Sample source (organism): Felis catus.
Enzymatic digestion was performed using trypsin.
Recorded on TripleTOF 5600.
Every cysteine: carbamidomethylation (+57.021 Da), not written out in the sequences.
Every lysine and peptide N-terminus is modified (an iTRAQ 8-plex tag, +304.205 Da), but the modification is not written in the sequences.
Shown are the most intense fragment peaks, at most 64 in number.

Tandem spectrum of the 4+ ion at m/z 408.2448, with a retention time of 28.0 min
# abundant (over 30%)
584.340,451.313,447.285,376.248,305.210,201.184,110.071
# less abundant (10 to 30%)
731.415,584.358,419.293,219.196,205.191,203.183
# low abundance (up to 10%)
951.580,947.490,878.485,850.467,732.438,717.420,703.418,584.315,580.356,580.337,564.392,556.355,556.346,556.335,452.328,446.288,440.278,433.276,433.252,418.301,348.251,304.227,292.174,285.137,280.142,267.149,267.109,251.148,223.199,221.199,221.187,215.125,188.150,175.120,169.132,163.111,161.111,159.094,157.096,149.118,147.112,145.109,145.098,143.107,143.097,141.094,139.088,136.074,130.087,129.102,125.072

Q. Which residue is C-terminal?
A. Residue: lysine (K).

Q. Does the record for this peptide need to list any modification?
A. None to report.

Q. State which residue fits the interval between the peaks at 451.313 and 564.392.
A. Subtraction gives 113.079, which matches the residue mass of leucine or isoleucine (L/I) (113.084).

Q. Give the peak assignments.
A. 451.313 is y1; 564.392 is y2; 376.248 is b1; 447.285 is b2; 584.340 is b3; 731.415 is b4; 878.485 is b5; 947.490 is b6-H2O; 348.251 is a1; 419.293 is a2; 556.355 is a3; 703.418 is a4; 110.071 is immonium H; 305.210 is intact tag

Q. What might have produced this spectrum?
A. AAHFFSTLK (very high, 99%)

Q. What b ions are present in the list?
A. b1, b2, b3, b4 and b5.